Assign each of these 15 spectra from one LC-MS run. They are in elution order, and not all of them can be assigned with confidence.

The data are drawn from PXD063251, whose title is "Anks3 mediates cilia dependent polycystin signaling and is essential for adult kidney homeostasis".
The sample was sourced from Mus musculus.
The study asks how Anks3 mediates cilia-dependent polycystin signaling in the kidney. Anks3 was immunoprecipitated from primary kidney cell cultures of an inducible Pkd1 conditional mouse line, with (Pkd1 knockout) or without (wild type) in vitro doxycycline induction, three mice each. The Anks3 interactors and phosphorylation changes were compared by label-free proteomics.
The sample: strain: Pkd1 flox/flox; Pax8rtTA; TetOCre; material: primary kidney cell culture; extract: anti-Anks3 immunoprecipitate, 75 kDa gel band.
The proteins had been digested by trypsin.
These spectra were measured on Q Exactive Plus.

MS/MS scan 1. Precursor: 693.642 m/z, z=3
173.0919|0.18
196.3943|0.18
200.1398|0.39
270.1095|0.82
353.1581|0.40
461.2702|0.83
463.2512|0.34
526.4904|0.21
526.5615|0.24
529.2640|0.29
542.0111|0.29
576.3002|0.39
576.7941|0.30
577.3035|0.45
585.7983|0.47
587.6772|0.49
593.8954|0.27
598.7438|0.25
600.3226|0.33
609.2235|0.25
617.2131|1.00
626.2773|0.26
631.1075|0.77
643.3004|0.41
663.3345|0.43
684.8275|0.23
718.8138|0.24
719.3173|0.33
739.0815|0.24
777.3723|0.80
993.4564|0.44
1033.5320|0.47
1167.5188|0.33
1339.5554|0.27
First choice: AKAEENPGDSSSENSN[+0.9840]GKEK - 0.95
Chemical formula: C81H131N25O39
Peak labels:
ion	m/z
y(4)	461.2702
y(5)	576.3002
y(6)	663.3345
y(7)	777.3723
y(9)	993.4564
y(11)	1167.5188
y(13)	1339.5554
y(14)++	718.8138
b(2)	200.1398
b(5)	529.2640
b(6)	643.3004
b(6)-NH3	626.2773
int(PGD)	270.1095
y(14)++ iso1	719.3173

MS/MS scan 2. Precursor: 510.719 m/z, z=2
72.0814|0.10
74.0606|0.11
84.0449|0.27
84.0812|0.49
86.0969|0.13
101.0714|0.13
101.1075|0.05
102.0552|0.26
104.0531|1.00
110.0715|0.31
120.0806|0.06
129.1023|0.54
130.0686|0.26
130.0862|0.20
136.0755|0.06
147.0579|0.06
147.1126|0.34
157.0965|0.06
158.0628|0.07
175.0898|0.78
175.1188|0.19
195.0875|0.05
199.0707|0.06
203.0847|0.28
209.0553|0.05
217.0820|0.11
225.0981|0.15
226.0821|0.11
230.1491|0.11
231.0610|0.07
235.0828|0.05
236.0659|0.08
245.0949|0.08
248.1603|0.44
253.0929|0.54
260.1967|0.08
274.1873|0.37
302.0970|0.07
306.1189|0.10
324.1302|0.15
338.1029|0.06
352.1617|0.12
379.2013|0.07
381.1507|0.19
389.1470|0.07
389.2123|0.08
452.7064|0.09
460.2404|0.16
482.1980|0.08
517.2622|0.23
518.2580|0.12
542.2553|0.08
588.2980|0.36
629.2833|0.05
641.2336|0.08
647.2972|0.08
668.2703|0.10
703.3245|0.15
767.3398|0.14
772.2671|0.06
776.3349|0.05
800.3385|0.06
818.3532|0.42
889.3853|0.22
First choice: DHVC[+57.0215]EMTK with an M+1 precursor - 0.99
Chemical formula: C40H66N12O15S2
Peak labels:
ion	m/z
y(1)	147.1126
y(2)	248.1603
y(3)	379.2013
y(5)	668.2703
y(6)	767.3398
y(7)++	452.7064
b(2)	253.0929
b(3)	352.1617
b(5)	641.2336
b(6)	772.2671
y(1)-H2O	129.1023
y(1)-NH3	130.0862
y(2)-H2O	230.1491
b(2)-H2O	235.0828
a(2)	225.0981
int(VC[+57.0215]E)	389.1470
immonium V	72.0814
immonium T	74.0606
immonium E-H2O	84.0449
immonium K-NH3	84.0812
immonium K	101.1075
immonium E	102.0552
immonium M	104.0531
immonium H	110.0715

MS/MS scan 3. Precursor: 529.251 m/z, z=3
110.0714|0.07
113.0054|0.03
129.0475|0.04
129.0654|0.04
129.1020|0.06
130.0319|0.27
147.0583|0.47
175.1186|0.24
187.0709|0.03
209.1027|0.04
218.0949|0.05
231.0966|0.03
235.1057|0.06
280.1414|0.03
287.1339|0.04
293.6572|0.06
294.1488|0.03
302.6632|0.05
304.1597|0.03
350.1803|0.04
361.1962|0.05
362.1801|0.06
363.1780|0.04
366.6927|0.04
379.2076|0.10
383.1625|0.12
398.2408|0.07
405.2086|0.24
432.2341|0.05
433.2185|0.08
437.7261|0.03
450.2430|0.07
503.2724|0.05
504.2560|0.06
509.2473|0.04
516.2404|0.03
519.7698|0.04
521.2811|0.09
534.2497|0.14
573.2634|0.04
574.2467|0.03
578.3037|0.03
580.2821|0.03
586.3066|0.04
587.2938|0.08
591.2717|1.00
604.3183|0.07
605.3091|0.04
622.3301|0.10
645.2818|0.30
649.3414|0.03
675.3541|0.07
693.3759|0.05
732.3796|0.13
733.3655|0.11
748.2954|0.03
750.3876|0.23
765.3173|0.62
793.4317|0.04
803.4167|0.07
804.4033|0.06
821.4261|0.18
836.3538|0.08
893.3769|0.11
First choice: QIHAATAGAC[+71.0371]GETER - 0.75
Peak labels:
ion	m/z
y(1)	175.1186
y(2)	304.1597
y(3)	405.2086
y(4)	534.2497
y(5)	591.2717
y(6)	765.3173
y(6)++	383.1625
y(7)	836.3538
y(8)	893.3769
b(3)	379.2076
b(4)	450.2430
b(5)	521.2811
b(6)	622.3301
b(8)	750.3876
b(9)	821.4261
y(2)-NH3	287.1339
y(4)-H2O	516.2404
y(5)-H2O	573.2634
y(5)-NH3	574.2467
y(6)-NH3	748.2954
b(3)-H2O	361.1962
b(3)-NH3	362.1801
b(4)-H2O	432.2341
b(4)-NH3	433.2185
b(5)-H2O	503.2724
b(5)-NH3	504.2560
b(6)-H2O	604.3183
b(6)-H2O++	302.6632
b(7)-H2O	675.3541
b(8)-H2O	732.3796
b(8)-NH3	733.3655
b(8)-H2O++	366.6927
b(9)-H2O	803.4167
b(9)-NH3	804.4033
a(9)	793.4317
int(AG)	129.0654
int(GE)	187.0709
int(HA)	209.1027
int(ET)	231.0966
int(HAA)	280.1414
immonium H	110.0714

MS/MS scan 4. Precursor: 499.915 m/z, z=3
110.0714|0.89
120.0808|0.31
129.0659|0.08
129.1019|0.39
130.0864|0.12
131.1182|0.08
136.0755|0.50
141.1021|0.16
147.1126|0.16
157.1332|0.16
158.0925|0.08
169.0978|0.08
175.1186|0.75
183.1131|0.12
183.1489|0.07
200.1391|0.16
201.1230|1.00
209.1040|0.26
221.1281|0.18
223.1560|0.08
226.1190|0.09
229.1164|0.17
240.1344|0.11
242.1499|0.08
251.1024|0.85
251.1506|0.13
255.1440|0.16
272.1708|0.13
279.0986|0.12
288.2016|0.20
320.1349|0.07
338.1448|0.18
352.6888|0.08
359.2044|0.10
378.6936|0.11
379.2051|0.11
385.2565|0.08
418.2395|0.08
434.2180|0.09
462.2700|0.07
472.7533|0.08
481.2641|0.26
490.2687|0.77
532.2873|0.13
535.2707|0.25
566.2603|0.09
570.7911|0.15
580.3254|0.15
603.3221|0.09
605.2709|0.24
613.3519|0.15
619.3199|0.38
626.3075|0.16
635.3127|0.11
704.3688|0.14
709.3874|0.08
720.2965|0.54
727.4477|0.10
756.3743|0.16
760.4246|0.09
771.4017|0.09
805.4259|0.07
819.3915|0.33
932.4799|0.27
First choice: DLEAHIDTANKN[+0.9840]R - 0.95
Chemical formula: C61H100N20O24
Peak labels:
ion	m/z
y(1)	175.1186
y(3)	418.2395
y(4)	532.2873
y(5)	603.3221
y(6)	704.3688
y(6)++	352.6888
y(7)	819.3915
y(8)	932.4799
y(9)++	535.2707
y(10)++	570.7911
y(11)++	635.3127
b(2)	229.1164
b(5)	566.2603
y(1)-NH3	158.0925
y(11)-H2O++	626.3075
a(2)	201.1230
int(EAH-H2O)	320.1349
int(EAH)	338.1448
immonium H	110.0714

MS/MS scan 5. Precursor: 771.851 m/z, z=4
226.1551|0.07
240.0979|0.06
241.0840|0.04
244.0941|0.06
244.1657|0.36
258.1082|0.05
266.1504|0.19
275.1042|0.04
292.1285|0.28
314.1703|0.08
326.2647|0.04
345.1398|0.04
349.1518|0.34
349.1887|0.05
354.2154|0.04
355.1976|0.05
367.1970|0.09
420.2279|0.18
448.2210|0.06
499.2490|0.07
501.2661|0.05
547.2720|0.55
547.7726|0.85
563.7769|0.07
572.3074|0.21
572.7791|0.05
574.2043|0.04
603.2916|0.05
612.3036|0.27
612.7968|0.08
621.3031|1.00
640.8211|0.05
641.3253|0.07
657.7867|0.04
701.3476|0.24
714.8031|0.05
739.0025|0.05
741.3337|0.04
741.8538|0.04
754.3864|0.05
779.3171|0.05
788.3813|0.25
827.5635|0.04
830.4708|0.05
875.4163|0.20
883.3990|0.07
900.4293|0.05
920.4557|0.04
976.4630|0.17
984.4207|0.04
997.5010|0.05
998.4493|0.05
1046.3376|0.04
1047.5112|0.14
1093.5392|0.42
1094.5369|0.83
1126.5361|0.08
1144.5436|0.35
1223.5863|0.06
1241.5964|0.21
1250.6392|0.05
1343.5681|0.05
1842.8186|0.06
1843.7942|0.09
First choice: LAEGEEEKPEEQENETPPATSSEAEQPK with an M+1 precursor - 0.90
Chemical formula: C127H199N33O56
Peak labels:
ion	m/z
y(2)	244.1657
y(4)	501.2661
y(5)	572.3074
y(6)	701.3476
y(7)	788.3813
y(8)	875.4163
y(9)	976.4630
y(10)	1047.5112
y(11)	1144.5436
y(11)++	572.7791
y(12)	1241.5964
y(12)++	621.3031
b(3)	314.1703
b(16)	1842.8186
y(2)-H2O	226.1551
y(3)-H2O	354.2154
y(3)-NH3	355.1976
y(11)-H2O	1126.5361
y(11)-H2O++	563.7769
y(12)-H2O	1223.5863
y(12)-H2O++	612.3036
y(12)-NH3++	612.7968
int(EQ-H2O)	240.0979
int(EN)	244.0941
int(EQ)	258.1082
int(PPA)	266.1504
int(NET)	345.1398
int(TPPA)	367.1970

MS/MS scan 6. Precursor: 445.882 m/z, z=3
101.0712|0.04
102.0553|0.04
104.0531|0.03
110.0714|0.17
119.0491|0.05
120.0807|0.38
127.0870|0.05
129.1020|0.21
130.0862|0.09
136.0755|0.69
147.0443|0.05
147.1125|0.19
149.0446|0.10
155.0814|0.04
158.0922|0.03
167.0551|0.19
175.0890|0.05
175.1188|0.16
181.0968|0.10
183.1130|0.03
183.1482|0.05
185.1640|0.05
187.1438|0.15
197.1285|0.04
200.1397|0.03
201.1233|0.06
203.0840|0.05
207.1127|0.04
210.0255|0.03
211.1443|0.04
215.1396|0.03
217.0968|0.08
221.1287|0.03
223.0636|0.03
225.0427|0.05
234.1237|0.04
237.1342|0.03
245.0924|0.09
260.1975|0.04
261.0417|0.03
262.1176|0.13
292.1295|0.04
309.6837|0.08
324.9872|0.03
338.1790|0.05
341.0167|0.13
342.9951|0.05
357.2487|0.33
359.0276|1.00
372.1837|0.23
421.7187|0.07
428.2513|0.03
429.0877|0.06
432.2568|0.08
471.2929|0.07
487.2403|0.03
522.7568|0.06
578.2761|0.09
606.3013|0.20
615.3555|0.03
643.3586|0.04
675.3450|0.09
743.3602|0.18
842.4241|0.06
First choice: YQAMVHC[+71.0371]GSIR - 0.90
Chemical formula: C56H90N18O16S2
Peak labels:
ion	m/z
y(1)	175.1188
y(4)	432.2568
y(5)	606.3013
y(6)	743.3602
y(6)++	372.1837
y(7)	842.4241
y(7)++	421.7187
y(8)++	487.2403
y(9)++	522.7568
b(2)	292.1295
y(1)-NH3	158.0922
y(10)-NH3++	578.2761
immonium Q	101.0712
immonium M	104.0531
immonium H	110.0714
immonium Y	136.0755

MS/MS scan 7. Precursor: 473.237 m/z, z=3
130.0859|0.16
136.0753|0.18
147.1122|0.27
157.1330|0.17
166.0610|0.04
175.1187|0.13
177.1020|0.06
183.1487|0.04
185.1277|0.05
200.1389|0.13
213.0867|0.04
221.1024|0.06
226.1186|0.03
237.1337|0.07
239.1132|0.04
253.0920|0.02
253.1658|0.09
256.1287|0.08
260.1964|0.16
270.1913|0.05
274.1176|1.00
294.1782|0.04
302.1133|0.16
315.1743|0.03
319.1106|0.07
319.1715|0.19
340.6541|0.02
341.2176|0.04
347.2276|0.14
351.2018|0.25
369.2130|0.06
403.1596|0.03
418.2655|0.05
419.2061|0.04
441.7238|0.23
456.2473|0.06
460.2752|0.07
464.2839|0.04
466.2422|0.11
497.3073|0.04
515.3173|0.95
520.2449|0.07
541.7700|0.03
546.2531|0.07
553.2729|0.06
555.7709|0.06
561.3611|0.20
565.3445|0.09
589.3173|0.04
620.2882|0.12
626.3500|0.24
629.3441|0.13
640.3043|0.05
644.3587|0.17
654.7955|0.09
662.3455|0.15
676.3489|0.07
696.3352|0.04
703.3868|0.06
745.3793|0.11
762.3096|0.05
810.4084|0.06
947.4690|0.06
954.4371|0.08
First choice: NIVHN[+0.9840]YSEAEIK - 0.98
Chemical formula: C62H96N16O22
Peak labels:
ion	m/z
y(1)	147.1122
y(2)	260.1964
y(4)	460.2752
y(5)	589.3173
y(6)	676.3489
y(8)	954.4371
y(9)++	546.2531
y(1)-NH3	130.0859
a(2)	200.1389
immonium Y	136.0753

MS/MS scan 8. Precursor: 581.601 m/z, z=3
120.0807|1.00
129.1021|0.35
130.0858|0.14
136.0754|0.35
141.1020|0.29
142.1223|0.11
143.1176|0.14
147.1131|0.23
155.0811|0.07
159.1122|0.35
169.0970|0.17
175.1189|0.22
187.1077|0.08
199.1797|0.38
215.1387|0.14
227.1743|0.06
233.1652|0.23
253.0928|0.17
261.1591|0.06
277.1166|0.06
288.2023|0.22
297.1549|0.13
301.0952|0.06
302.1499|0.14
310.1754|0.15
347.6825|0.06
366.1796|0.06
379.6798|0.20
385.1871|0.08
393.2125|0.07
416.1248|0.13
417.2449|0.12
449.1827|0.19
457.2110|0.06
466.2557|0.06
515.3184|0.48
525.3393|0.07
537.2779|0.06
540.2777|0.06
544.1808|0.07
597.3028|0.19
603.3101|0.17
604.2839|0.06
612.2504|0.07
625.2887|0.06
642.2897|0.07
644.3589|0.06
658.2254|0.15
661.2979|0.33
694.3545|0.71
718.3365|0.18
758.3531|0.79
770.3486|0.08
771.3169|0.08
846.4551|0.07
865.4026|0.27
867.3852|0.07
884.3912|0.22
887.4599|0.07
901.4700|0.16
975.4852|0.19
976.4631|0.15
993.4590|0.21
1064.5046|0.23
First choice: LLDHM[+31.9898]QNTPGFM[+15.9949]YK - 0.85
Chemical formula: C76H115N19O24S2
Peak labels:
ion	m/z
y(1)	147.1131
y(2)	310.1754
y(3)	457.2110
y(4)	604.2839
y(5)	661.2979
y(6)	758.3531
y(6)++	379.6798
b(2)	227.1743
b(5)	642.2897
b(6)	770.3486
b(7)	884.3912
y(1)-H2O	129.1021
y(1)-NH3	130.0858
y(3)-CH4SO	393.2125
y(4)-CH4SO	540.2777
y(5)-CH4SO	597.3028
y(6)-CH4SO	694.3545
y(6)-CH4SO++	347.6825
a(2)	199.1797
int(PGF)	302.1499
int(LDH)	366.1796
int(DHM[+31.9898])	416.1248
int(PGFM[+15.9949])	449.1827
int(DHM[+31.9898]Q)	544.1808
int(PGFM[+15.9949]Y)	612.2504
immonium F	120.0807
immonium Y	136.0754

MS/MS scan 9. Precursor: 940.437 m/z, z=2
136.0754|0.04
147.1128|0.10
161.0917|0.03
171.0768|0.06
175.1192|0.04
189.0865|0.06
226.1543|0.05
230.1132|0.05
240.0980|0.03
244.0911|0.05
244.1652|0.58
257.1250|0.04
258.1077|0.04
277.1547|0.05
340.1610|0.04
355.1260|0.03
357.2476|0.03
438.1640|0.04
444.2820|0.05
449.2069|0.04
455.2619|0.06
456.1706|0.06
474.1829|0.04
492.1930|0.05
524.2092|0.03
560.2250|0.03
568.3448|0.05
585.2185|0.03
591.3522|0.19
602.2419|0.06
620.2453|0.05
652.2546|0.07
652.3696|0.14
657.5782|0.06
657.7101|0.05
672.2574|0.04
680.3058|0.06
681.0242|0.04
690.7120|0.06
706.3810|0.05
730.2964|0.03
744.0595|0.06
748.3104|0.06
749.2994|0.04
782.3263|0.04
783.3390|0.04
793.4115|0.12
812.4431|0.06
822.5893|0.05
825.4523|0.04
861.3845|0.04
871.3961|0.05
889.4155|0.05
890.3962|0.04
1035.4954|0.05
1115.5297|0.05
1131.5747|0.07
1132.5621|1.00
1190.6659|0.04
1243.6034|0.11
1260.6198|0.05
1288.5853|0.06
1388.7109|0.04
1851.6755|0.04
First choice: TSSTDQQPNQSN[+0.9840]FSLPK - 0.99
Chemical formula: C78H122N22O32
Peak labels:
ion	m/z
y(1)	147.1128
y(2)	244.1652
y(3)	357.2476
y(4)	444.2820
y(5)	591.3522
y(6)	706.3810
y(7)	793.4115
y(10)	1132.5621
y(11)	1260.6198
b(2)	189.0865
b(5)	492.1930
b(6)	620.2453
b(7)	748.3104
y(2)-H2O	226.1543
y(10)-NH3	1115.5297
y(11)-NH3	1243.6034
b(2)-H2O	171.0768
b(3)-H2O	258.1077
b(5)-H2O	474.1829
b(6)-H2O	602.2419
b(7)-H2O	730.2964
a(2)	161.0917
int(DQ)	244.0911
int(QQ)	257.1250
int(QPN)	340.1610

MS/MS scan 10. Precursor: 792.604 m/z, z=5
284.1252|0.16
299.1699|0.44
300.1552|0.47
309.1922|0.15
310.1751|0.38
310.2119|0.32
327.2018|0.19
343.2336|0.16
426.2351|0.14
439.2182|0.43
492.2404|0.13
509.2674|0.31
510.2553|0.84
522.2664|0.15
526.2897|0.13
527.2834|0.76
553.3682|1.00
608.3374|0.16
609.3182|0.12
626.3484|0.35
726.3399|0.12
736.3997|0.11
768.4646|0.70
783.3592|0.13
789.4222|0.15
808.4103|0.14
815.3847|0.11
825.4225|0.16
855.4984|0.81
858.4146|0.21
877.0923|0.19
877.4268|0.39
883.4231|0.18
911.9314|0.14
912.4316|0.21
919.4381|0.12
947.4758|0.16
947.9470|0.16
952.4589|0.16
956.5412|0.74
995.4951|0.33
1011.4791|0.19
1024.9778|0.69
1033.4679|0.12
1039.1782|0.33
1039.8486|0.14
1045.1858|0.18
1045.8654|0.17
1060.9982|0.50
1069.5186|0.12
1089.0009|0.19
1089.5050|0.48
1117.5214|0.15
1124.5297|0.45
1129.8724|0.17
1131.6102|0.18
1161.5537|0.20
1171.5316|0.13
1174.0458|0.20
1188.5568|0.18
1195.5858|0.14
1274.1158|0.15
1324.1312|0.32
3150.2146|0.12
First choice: QVVEAVQAPVQERPEAEEERDSLGPEQTSSQPLVPK with an M+2 precursor - 0.90
Chemical formula: C168H274N48O62
Peak labels:
ion	m/z
y(3)	343.2336
y(5)	553.3682
y(7)	768.4646
y(8)	855.4984
y(9)	956.5412
b(3)	327.2018
b(5)	527.2834
b(6)	626.3484
b(18)++	995.4951
b(21)++	1195.5858
b(24)++	1324.1312
b(3)-H2O	309.1922
b(3)-NH3	310.1751
b(4)-NH3	439.2182
b(5)-H2O	509.2674
b(5)-NH3	510.2553
b(6)-H2O	608.3374
b(6)-NH3	609.3182
b(7)-H2O	736.3997
b(8)-NH3	808.4103
b(11)-H2O	1131.6102
int(GPE)	284.1252
int(AVQ)	299.1699
int(VEA)	300.1552
int(PLV)	310.2119
int(SQPL)	426.2351

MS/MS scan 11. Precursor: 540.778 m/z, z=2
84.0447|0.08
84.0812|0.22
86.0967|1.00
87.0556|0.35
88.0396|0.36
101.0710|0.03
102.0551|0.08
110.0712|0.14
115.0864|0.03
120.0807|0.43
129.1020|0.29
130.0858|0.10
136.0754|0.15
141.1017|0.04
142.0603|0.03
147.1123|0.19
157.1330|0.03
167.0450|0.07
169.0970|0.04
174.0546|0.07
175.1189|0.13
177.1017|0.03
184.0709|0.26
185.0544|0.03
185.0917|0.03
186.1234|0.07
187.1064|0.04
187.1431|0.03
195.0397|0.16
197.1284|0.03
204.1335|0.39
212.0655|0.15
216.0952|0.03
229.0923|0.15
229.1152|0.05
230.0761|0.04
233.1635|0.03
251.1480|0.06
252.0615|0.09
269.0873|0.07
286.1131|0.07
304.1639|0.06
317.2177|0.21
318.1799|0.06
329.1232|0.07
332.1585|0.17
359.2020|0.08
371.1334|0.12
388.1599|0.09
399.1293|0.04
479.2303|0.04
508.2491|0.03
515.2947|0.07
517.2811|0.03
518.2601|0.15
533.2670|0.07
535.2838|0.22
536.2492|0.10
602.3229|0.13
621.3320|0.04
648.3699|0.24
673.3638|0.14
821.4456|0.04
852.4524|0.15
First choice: NNGFIW[+31.9898]IGK - 0.90
Chemical formula: C50H73N13O14
Peak labels:
ion	m/z
y(1)	147.1123
y(2)	204.1335
y(3)	317.2177
y(4)	535.2838
y(5)	648.3699
y(7)	852.4524
b(2)	229.0923
b(3)	286.1131
y(1)-H2O	129.1020
y(1)-NH3	130.0858
y(2)-H2O	186.1234
y(2)-NH3	187.1064
y(4)-NH3	518.2601
b(2)-NH3	212.0655
b(3)-NH3	269.0873
a(1)	87.0556
int(IW[+31.9898]-CO)	304.1639
int(GFI)	318.1799
int(IW[+31.9898])	332.1585
int(FIW[+31.9898])	479.2303
int(GFIW[+31.9898])	536.2492
immonium K-NH3	84.0812
immonium L/I	86.0967
immonium F	120.0807

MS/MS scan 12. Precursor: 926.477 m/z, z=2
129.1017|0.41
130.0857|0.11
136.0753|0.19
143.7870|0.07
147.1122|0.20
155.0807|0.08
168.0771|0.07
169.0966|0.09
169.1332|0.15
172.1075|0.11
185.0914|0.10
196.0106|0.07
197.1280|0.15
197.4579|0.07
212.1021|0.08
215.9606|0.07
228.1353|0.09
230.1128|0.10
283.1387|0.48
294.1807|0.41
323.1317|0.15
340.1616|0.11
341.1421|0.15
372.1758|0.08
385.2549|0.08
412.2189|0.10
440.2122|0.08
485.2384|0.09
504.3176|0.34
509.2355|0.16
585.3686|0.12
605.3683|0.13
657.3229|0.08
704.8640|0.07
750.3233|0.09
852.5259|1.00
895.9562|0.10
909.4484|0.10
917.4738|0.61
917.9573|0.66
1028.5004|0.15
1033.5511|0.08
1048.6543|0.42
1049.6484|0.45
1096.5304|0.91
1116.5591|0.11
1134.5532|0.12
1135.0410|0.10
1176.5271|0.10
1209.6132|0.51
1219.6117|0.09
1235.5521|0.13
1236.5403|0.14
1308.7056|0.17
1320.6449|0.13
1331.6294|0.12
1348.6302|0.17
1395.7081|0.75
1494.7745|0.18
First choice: QTQVSVLPEGGETPLFK, carrying a sodium ion in place of a proton (+21.982 Da) at an undetermined site - 0.90
Peak labels:
ion	m/z
y(1)	147.1122
y(2)	294.1807
y(4)	504.3176
y(5)	605.3683
y(10)	1096.5304
y(11)	1209.6132
y(13)	1395.7081
y(14)	1494.7745
b(2)	230.1128
b(13)	1348.6302
y(1)-H2O	129.1017
y(1)-NH3	130.0857
b(2)-H2O	212.1021
b(3)-H2O	340.1616
b(3)-NH3	341.1421
b(4)-NH3	440.2122
a(13)	1320.6449
p-H2O++	917.4738
p-NH3++	917.9573
int(QV)	228.1353

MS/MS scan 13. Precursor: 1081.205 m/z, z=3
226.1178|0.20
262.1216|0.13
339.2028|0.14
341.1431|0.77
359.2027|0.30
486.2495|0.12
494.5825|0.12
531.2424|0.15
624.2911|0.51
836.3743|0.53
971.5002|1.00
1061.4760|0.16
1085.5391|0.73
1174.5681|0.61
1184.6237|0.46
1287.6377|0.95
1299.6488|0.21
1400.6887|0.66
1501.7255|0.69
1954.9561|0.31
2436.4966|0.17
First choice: MQHLNPDPQLIPDQITTDVNPE[+14.0157]C[+57.0215]LVSPR - 0.35
Peak labels:
ion	m/z
y(3)	359.2027
y(8)	971.5002
y(8)++	486.2495
y(9)	1085.5391
y(10)	1184.6237
y(11)	1299.6488
y(12)	1400.6887
y(13)	1501.7255
y(17)	1954.9561
b(5)	624.2911
b(7)	836.3743
b(9)	1061.4760
b(9)++	531.2424
b(10)	1174.5681
b(11)	1287.6377
int(PQ)	226.1178
int(PQL)	339.2028
int(DPQ)	341.1431

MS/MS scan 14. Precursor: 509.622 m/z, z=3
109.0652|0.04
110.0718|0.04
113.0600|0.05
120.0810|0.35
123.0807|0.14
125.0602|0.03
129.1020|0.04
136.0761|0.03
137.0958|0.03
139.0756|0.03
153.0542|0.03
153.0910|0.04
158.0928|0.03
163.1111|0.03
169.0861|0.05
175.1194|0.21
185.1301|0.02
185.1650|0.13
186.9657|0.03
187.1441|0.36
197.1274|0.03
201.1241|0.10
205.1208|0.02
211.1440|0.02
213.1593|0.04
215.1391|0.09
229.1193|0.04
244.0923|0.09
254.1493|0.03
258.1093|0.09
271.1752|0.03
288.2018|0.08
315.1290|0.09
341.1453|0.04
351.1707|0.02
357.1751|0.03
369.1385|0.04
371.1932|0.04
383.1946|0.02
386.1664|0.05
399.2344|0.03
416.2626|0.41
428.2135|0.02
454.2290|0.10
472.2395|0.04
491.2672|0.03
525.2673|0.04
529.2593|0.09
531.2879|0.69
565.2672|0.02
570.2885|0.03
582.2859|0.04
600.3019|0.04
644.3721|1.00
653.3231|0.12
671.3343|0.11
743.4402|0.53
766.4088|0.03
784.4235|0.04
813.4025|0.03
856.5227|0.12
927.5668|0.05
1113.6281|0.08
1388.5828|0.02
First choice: TLAQDAALVLDQLR - 0.99
Chemical formula: C66H115N19O22
Peak labels:
ion	m/z
y(1)	175.1194
y(2)	288.2018
y(3)	416.2626
y(4)	531.2879
y(5)	644.3721
y(6)	743.4402
y(7)	856.5227
y(8)	927.5668
y(10)	1113.6281
b(2)	215.1391
b(5)	529.2593
b(6)	600.3019
b(7)	671.3343
b(8)	784.4235
y(1)-NH3	158.0928
y(2)-NH3	271.1752
y(3)-NH3	399.2344
b(2)-H2O	197.1274
b(6)-H2O	582.2859
b(7)-H2O	653.3231
b(8)-H2O	766.4088
a(2)	187.1441
int(LA)	185.1301
int(LV-CO)	185.1650
int(LD-CO)	201.1241
int(LV)	213.1593
int(LD)	229.1193
int(QD)	244.0923
int(DAA)	258.1093
int(AQD)	315.1290
int(LDQ)	357.1751
int(DAAL)	371.1932
int(AQDA)	386.1664
int(LAQD)	428.2135

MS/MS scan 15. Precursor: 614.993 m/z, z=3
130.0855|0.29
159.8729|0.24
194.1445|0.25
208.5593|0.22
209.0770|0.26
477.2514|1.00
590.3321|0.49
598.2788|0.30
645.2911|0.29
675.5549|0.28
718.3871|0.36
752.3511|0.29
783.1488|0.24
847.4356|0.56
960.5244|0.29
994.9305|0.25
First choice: SGPQDLATLLEQIGC[+57.0215]LK - 0.90
Chemical formula: C79H135N21O27S
Peak labels:
ion	m/z
y(4)	477.2514
y(5)	590.3321
y(6)	718.3871
y(7)	847.4356
y(8)	960.5244
b(6)	598.2788
y(1)-NH3	130.0855
b(8)-H2O	752.3511